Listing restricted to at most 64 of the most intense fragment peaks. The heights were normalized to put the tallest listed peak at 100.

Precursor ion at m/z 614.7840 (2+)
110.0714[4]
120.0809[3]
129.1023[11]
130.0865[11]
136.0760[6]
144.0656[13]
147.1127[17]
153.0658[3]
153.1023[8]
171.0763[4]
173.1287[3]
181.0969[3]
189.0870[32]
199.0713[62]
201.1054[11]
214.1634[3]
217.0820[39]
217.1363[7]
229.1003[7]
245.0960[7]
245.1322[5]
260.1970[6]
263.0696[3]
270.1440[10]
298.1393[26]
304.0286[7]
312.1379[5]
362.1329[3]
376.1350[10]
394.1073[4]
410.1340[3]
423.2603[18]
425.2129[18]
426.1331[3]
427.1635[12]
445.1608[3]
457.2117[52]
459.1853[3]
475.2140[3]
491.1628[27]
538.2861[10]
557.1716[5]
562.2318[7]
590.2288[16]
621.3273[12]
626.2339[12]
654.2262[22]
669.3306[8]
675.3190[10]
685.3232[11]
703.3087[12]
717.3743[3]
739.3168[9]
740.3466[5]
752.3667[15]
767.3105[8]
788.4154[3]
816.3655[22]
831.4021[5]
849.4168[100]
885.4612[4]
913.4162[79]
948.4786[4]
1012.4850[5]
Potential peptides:
* DTVPMM[+15.9949]DYLK - 55%
* DTVPM[+15.9949]MDYLK - 45%
Localization is not certain.
Fragment ions for the leading candidate:
110.0714[4] unassigned
120.0809[3] unassigned
129.1023[11] y1-18
130.0865[11] y1-17
136.0760[6] imm(Y)
144.0656[13] unassigned
147.1127[17] y1
153.0658[3] unassigned
153.1023[8] unassigned
171.0763[4] unassigned
173.1287[3] unassigned
181.0969[3] unassigned
189.0870[32] a2
199.0713[62] b2-18
201.1054[11] internal PM-28
214.1634[3] unassigned
217.0820[39] b2
217.1363[7] unassigned
229.1003[7] internal PM
245.0960[7] unassigned
245.1322[5] unassigned
260.1970[6] y2
263.0696[3] internal M[+15.9949]D
270.1440[10] unassigned
298.1393[26] b3-18
304.0286[7] unassigned
312.1379[5] unassigned
362.1329[3] unassigned
376.1350[10] internal PMM[+15.9949]
394.1073[4] internal MM[+15.9949]D
410.1340[3] unassigned
423.2603[18] y3
425.2129[18] y7-64^2+
426.1331[3] internal M[+15.9949]DY
427.1635[12] unassigned
445.1608[3] unassigned
457.2117[52] y7^2+
459.1853[3] unassigned
475.2140[3] unassigned
491.1628[27] internal PMM[+15.9949]D
538.2861[10] y4
557.1716[5] internal MM[+15.9949]DY
562.2318[7] unassigned
590.2288[16] unassigned
621.3273[12] y5-64
626.2339[12] unassigned
654.2262[22] internal PMM[+15.9949]DY
669.3306[8] unassigned
675.3190[10] unassigned
685.3232[11] y5
703.3087[12] unassigned
717.3743[3] unassigned
739.3168[9] unassigned
740.3466[5] unassigned
752.3667[15] y6-64
767.3105[8] internal PMM[+15.9949]DYL
788.4154[3] unassigned
816.3655[22] y6
831.4021[5] unassigned
849.4168[100] y7-64
885.4612[4] unassigned
913.4162[79] y7
948.4786[4] unassigned
1012.4850[5] y8

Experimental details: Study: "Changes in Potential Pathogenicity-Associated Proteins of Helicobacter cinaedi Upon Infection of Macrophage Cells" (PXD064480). The sample was sourced from Helicobacter cinaedi CCUG 18818 = ATCC BAA-847. Sample details: strain: ATCC BAA-847. The enzyme used for digestion was trypsin. Instrument: Q Exactive HF.